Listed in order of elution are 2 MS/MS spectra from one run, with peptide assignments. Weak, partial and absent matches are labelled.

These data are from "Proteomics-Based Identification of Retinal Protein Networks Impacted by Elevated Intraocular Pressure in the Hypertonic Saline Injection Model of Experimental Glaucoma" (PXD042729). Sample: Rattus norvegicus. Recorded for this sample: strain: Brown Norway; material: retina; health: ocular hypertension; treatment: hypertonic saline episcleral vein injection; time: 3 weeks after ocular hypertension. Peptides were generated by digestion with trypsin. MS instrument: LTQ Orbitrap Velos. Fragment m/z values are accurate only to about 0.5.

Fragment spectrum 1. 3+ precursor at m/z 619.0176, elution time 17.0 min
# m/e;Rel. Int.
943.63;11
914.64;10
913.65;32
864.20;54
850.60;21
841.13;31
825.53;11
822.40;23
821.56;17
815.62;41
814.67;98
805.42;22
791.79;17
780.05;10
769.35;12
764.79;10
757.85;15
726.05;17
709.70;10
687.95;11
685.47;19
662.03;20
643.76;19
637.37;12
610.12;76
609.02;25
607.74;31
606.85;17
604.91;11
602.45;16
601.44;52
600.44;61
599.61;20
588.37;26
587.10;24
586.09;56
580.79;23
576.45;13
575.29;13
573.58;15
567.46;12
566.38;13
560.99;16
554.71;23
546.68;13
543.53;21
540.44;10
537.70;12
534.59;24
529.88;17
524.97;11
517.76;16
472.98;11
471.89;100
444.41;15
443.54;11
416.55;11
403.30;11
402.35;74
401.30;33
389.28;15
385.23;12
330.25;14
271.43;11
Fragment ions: none made
Ranked matches: unidentified

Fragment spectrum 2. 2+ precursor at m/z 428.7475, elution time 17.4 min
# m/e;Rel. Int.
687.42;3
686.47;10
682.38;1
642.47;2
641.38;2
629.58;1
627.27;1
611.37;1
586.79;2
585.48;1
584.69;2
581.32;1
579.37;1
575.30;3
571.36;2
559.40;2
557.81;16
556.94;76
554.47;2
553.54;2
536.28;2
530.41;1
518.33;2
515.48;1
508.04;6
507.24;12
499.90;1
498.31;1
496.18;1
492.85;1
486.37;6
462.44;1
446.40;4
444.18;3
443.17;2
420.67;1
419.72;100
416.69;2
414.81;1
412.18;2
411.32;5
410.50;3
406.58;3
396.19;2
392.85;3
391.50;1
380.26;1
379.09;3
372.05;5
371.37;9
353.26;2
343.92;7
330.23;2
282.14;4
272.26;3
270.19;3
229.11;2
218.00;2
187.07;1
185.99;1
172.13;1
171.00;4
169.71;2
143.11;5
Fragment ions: none made
Ranked matches: unassigned